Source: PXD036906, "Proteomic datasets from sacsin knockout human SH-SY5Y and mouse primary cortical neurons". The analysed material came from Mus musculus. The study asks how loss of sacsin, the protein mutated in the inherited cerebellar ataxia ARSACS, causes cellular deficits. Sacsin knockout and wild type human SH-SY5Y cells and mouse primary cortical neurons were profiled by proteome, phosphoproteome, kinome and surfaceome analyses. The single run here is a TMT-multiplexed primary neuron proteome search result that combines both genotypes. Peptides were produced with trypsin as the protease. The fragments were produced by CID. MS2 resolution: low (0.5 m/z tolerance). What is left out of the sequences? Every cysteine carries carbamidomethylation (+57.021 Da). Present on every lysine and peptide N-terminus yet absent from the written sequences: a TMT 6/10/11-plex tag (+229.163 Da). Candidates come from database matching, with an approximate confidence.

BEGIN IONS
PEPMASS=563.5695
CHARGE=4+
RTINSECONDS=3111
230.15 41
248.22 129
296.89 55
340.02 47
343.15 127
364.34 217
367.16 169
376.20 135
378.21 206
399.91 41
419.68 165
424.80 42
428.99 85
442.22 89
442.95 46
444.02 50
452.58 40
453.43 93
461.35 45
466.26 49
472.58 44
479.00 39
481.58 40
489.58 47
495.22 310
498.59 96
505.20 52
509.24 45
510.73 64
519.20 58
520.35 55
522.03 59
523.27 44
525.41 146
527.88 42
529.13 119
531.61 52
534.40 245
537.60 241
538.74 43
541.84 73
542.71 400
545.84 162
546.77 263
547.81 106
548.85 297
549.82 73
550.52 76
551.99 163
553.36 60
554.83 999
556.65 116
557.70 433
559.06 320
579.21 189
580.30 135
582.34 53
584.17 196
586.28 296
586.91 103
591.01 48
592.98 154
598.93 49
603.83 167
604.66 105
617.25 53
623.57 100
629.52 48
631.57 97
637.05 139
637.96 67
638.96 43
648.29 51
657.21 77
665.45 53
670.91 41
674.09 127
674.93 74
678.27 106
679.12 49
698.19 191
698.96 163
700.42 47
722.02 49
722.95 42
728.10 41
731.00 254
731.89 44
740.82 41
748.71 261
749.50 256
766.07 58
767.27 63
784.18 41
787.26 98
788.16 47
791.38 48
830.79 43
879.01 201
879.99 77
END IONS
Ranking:
- HQPYTTQVYLIVHVPAR (confidence 0.99)
Modified residues: only the fixed ones
Mass error: +0.6 ppm
Bond coverage: 9 of 16
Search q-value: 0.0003
From protein: IgLON family member 5 (Iglon5, Q8HW98)
Protein positions: 118-134
Neutral mass: 2250.249 Da
Order taken from the database: P3-Y4, T5-V8, Y9-L10, P15-R17
Peak assignments: y3 at 343.15 | y4 at 442.22 | y5 at 579.21 | y6 at 678.27 | y7 at 791.38 | y9(2+) at 534.40 | y15(2+) at 879.01 | b1 at 367.16 | b2 at 495.22 | b2(2+) at 248.22 | b4(2+) at 378.21 | b8(2+) at 592.98 | b10(2+) at 731.00 | parent-18(4+) at 559.06 | y6 13C at 679.12